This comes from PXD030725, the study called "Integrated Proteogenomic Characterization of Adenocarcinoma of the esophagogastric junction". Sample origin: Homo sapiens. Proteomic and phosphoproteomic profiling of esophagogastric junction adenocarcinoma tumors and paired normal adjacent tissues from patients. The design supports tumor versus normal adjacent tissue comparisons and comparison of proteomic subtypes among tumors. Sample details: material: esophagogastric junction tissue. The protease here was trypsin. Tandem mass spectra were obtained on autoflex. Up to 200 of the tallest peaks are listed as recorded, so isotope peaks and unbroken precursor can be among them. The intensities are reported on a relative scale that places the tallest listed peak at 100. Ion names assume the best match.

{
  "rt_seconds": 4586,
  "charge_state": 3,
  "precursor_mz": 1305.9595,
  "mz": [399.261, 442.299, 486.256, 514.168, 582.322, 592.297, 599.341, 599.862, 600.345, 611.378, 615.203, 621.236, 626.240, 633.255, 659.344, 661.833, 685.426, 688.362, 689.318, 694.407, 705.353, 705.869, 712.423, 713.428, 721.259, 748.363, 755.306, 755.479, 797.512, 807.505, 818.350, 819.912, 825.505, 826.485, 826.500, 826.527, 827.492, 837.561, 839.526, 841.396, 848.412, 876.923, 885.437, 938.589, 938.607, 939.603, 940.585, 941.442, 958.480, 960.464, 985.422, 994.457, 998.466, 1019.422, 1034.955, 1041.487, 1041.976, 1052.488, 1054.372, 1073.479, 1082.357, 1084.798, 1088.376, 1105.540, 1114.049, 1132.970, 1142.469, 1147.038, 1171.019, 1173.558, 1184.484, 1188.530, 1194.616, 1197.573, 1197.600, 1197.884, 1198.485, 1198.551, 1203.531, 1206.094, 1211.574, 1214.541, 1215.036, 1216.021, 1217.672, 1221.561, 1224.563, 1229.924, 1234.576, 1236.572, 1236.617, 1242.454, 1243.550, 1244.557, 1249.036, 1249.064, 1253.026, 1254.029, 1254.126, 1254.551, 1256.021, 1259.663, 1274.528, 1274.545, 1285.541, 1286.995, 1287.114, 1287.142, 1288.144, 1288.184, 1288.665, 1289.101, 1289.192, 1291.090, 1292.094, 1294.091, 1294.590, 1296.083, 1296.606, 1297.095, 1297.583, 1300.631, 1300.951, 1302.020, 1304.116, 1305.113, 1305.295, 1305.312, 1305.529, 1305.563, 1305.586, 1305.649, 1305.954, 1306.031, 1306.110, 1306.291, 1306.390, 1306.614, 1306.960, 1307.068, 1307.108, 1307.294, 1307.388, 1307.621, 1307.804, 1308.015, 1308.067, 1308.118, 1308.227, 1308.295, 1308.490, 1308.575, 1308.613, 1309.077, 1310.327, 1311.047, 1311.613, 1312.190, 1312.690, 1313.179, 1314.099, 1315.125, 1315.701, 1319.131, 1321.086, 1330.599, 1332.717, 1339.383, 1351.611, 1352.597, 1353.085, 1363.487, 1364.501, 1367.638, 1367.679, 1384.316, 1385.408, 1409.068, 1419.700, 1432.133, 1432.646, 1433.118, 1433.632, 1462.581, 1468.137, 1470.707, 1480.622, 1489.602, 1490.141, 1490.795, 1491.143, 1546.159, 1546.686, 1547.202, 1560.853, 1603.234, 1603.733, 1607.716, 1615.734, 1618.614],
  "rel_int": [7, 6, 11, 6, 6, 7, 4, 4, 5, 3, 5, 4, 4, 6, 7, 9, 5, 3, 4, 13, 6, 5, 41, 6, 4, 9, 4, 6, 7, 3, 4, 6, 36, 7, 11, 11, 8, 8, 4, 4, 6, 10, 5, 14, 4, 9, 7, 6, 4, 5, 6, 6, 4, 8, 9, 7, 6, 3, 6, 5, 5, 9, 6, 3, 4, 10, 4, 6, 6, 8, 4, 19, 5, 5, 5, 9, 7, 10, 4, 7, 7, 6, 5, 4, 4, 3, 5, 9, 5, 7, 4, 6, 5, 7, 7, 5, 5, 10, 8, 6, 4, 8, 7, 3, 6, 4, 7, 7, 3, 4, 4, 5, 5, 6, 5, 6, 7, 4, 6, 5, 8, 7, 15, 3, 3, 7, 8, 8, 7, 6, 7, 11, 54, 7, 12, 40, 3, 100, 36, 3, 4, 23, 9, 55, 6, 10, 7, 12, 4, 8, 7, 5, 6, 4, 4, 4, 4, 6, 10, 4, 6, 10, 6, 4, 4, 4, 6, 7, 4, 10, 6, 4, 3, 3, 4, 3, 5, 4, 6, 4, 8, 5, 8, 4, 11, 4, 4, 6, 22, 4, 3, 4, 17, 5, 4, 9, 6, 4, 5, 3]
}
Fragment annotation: 748.36 y14^2, 848.41 y16^2 +AE, 876.92 y17^2 +G, 941.44 y18^2 +E, 1041.49 y20^2 +AE, 1432.13 y27^2, 1546.16 y29^2 +LD, 399.26 b4, 599.34 b6 +AE, 712.42 b7 +L, 825.51 b8 +L, 938.59 b9 +L, 1480.62 y28-18^2, 694.41 b7-18, 807.51 b8-18, 797.51 a8, 1305.95 precursor^3, 713.43 b7+i, 1306.29 precursor^3+i, 1306.61 precursor^3+2i, 1306.96 precursor^3+3i, 1432.65 y27^2+i
Potential peptides:
1. LLTAAELLLDYDTGSEEAEEGAESSQEPVAHTVSEPK, probability 0.90
Theoretical neutral mass: 3914.8433 Da
Explained intensity: 27%
Cleavages seen: 11 of 36
Species: Homo sapiens
Neutral mass: 3914.857 Da
Order not fixed by the main ion series: L1-A4, A5-E6, Y11-E17, A18-E19, A22-E23, S24-K37